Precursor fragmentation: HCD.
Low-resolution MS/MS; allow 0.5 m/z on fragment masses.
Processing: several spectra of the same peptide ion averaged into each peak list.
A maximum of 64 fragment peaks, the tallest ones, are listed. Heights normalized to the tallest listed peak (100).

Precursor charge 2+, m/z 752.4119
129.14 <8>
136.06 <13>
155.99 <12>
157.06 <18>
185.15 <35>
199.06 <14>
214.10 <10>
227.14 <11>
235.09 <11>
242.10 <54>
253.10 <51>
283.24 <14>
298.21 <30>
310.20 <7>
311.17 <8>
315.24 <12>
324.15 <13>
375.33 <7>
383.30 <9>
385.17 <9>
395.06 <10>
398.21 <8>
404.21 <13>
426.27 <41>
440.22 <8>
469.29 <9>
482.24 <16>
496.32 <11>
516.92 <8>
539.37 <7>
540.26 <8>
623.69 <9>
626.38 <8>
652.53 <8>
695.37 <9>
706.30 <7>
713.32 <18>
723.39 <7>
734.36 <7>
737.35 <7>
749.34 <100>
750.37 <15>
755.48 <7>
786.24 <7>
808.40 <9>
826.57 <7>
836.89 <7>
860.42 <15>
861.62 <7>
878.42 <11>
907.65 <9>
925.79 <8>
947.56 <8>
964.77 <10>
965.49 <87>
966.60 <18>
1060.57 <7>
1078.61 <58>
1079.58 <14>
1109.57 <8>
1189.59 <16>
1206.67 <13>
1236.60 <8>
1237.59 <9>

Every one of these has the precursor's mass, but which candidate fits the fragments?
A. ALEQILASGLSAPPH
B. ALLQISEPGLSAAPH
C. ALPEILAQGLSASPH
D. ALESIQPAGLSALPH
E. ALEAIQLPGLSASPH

ALLQISEPGLSAAPH, listed as B. b and y ions that find a matching peak: 6 for A, 20 for B, 5 for C, 4 for D and 9 for E.

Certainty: 99%
Identified fragments:
749.34 → y8
965.49 → y10
1078.61 → y11
253.10 → y2
426.27 → b4
185.15 → b2
298.21 → b3
157.06 → a2
966.60 → y10 iso1
482.24 → y5
1189.59 → y12-NH3
750.37 → y8 iso1
860.42 → y9-H2O
1079.58 → y11 iso1
1206.67 → y12
324.15 → y3
155.99 → y1
878.42 → y9
235.09 → y2-H2O
395.06 → y4
540.26 → y11^2
440.22 → y9^2
398.21 → a4
626.38 → b6
1109.57 → b11
539.37 → b5
755.48 → b7
737.35 → b7-H2O
375.33 → y8^2
861.62 → y9-H2O iso1
1060.57 → y11-H2O